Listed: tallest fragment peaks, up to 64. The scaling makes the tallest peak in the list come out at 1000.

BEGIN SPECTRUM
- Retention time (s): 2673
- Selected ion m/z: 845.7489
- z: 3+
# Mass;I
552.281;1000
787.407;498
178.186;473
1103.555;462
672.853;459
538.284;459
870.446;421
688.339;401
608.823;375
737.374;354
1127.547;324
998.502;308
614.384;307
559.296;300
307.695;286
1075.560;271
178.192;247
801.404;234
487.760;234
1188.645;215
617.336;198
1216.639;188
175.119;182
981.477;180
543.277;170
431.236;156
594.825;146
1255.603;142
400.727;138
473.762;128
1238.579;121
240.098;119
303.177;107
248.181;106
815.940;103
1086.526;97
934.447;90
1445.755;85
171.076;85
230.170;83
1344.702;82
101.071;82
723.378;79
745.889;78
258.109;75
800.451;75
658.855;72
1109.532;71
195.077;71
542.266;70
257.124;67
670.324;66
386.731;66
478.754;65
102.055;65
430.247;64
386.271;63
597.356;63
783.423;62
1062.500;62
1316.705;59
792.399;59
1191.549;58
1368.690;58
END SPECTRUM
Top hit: (+229.16)-RLDGESSELQEQM(+15.99)VEQQQR
How sure: high, 99%
PTMs: a TMT 6/10/11-plex tag on the N-terminus and oxidation on M13
Molecular formula: C99[13C]4H172N31[15N]O40S
Precursor error: +0.6 ppm
Share of listed intensity explained: 76%
Bonds covered: 15 of 18
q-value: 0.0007
Source protein: Myosin-14 (MYH14, Q7Z406)
Neutral mass: 2534.225 Da
What each peak is: 175.119 y1 | 303.177 y2 | 431.236 y3 | 559.296 y4 | 688.339 y5 | 787.407 y6 | 934.447 y7 | 1062.500 y8 | 1191.549 y9 | 386.271 b1 | 614.384 b3 | 307.695 b3²⁺ | 800.451 b5 | 400.727 b5²⁺ | 487.760 b7²⁺ | 1103.555 b8 | 552.281 b8²⁺ | 1216.639 b9 | 608.823 b9²⁺ | 1344.702 b10 | 672.853 b10²⁺ | 737.374 b11²⁺ | 801.404 b12²⁺ | 542.266 y4-NH3 | 670.324 y5-H2O | 998.502 y8-CH4SO | 1127.547 y9-CH4SO | 1255.603 y10-CH4SO | 1368.690 y11-CH4SO | 597.356 b3-NH3 | 783.423 b5-NH3 | 870.446 b6-NH3 | 478.754 b7-H2O²⁺ | 1086.526 b8-NH3 | 543.277 b8-H2O²⁺ | 792.399 b12-H2O²⁺ | 1075.560 a8 | 1188.645 a9 | 1316.705 a10 | 240.098 int QE-H2O | 257.124 int QQ | 258.109 int QE | 101.071 imm Q | 102.055 imm E | 230.170 cleaved tag

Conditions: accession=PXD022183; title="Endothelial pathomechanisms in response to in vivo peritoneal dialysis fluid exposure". The sample derives from Homo sapiens. The study examines how exposure to conventional glucose-based peritoneal dialysis fluid changes the proteome of peritoneal vascular endothelium. Omental arterioles were micro-dissected from biopsies of children on peritoneal dialysis and of age-matched controls with normal renal function, then compared by TMT multiplexed proteomics; a parallel in vitro endothelial cell model tested dialysis fluid with and without alanyl-glutamine. Proteins were cut into peptides with trypsin. Instrument: Q Exactive (fragmentation by HCD).